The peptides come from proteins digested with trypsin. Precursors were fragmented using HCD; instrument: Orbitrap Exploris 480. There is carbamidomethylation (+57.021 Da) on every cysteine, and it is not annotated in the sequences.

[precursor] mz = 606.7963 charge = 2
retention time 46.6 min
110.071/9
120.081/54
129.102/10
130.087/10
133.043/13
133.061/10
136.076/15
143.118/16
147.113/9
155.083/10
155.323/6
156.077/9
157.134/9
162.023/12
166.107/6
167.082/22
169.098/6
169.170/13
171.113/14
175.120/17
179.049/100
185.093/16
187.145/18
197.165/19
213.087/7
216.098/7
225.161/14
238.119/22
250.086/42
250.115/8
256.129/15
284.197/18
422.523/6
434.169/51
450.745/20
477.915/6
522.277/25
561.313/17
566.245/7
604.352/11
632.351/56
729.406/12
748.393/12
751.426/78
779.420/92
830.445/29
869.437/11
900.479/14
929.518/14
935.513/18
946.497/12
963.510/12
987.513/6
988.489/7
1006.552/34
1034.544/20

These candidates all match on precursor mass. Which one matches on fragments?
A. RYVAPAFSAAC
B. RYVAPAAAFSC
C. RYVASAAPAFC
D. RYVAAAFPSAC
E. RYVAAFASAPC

Which one? D, RYVAAAFPSAC. Compare the matched b and y ions: 4 for A, 3 for B, 2 for C, 8 for D and 5 for E.

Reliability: 99%
Peak identities: 120.08 imm F, 133.04 imm C(cam), 136.08 imm Y, 143.12 int(VA-CO), 167.08 int(PS-H2O), 171.11 int(VA), 179.05 y1, 185.09 int(PS), 238.12 int(PSA-H2O), 250.09 y2, 256.13 int(PSA), 434.17 y4, 561.31 b5, 632.35 b6, 751.43 a7, 779.42 b7, 935.51 a9, 963.51 b9, 1006.55 a10, 1034.54 b10